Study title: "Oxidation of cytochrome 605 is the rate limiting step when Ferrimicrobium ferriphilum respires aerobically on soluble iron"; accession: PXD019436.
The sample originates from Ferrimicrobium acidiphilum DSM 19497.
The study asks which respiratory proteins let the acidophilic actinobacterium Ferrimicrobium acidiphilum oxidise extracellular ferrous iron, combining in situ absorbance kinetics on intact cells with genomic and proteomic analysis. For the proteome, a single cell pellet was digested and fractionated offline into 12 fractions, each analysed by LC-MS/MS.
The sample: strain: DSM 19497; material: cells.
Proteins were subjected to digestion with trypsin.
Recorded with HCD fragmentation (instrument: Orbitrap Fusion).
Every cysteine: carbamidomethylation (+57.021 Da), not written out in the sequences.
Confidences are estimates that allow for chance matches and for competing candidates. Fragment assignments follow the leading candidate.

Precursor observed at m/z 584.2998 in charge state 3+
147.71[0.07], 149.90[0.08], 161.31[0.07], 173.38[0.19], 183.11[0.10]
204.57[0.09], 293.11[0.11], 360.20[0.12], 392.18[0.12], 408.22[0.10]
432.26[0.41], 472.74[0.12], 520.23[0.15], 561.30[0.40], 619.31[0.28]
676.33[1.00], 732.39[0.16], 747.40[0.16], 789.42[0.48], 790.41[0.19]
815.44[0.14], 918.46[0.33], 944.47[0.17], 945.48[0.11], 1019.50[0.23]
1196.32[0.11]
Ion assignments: 432.26 y4, 561.30 y5, 676.33 y6, 789.42 y7, 918.46 y8, 1019.50 y9, 520.23 b4, 619.31 b5, 732.39 b6, 815.44 b7-H2O, 944.47 b8-H2O, 293.11 internal-YE, 392.18 internal-VYE
Top candidate: QVYEVLTELDQ[Deamidated]GSLR (99%)
Modifications: deamidation on Q11 | Calculated mass: 1749.8785 Da | Matched intensity: 72% | Backbone bonds with an ion: 8 of 14 | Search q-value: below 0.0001 | Source protein: 2,3,4,5-tetrahydropyridine-2,6-dicarboxylate N-succinyltransferase (dapD, A0A0D8FWR3) | Location: 27-41 | Organism: Ferrimicrobium acidiphilum | Observed mass: 1749.878 Da | Order taken from the database: Q1-E4, G12-R15